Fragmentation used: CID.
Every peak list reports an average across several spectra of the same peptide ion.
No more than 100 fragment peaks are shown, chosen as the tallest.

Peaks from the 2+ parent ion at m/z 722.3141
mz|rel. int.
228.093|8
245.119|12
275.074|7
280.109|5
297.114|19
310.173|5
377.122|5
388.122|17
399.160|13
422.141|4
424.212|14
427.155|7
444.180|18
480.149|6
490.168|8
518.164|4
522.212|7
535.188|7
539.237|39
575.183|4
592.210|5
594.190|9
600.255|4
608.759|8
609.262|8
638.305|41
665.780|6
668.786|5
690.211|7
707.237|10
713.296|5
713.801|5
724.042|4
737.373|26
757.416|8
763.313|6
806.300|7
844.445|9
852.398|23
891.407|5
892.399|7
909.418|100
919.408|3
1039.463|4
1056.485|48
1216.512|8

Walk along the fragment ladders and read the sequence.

Precursor m/z = 722.3141, charge = 2+, neutral mass = 1442.614 Da.

y series (read from the C-terminus; start 19.018, water plus a proton):
y2 310.173: +291.155 = a gap that fits K + Y (order open)
y3 424.212: +114.039 = N
y4 539.237: +115.025 = D
y5 638.305: +99.068 = V
y6 737.373: +99.068 = V
y7 852.398: +115.025 = D
y8 909.418: +57.020 = G
y9 1056.485: +147.067 = F
y? 1216.512: +160.027 = a gap that fits C + G (order open)
From the last y ion up to MH+: 227.11 = a gap that fits L/I + N, or Q + V (order open)

b ladder, starting at 1.007 for a proton, read from the N-terminus:
b? 228.093: +227.086 = an open gap
b? 388.122: +160.029 = a gap that fits C + G (order open)
b? 535.188: +147.066 = F
b? 592.210: +57.022 = G
b? 707.237: +115.027 = D
b? 806.300: +99.063 = V

That gives {227.086}{160.029}FGDVVDN{291.155}; these steps do not settle the rest.

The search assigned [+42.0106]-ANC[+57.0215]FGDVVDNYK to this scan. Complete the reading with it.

The gap of 227.086 is [+42.0106]-AN, calculated 227.091.
The gap of 160.029 is C[+57.0215], calculated 160.031.
The gap of 291.155 is YK, calculated 291.158.
Total: 1442.614 Da calculated, 1442.614 Da from the precursor.

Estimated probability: 99%
Fragment matches: 228.093 (b2), 275.074 (int NC[+57.0215]), 310.173 (y2), 388.122 (b3), 422.141 (int NC[+57.0215]F), 424.212 (y3), 480.149 (int C[+57.0215]FGD), 518.164 (b4-NH3), 522.212 (y4-NH3), 535.188 (b4), 539.237 (y4), 575.183 (b5-NH3), 592.210 (b5), 608.759 (y10 2+), 609.262 (y10 2+ iso1), 638.305 (y5), 665.780 (y11 2+), 690.211 (b6-NH3), 707.237 (b6), 713.296 (precursor-H2O 2+), 713.801 (precursor-H2O 2+ iso1), 737.373 (y6), 806.300 (b7), 852.398 (y7), 891.407 (y8-H2O), 892.399 (y8-NH3), 909.418 (y8), 1039.463 (y9-NH3), 1056.485 (y9), 1216.512 (y10)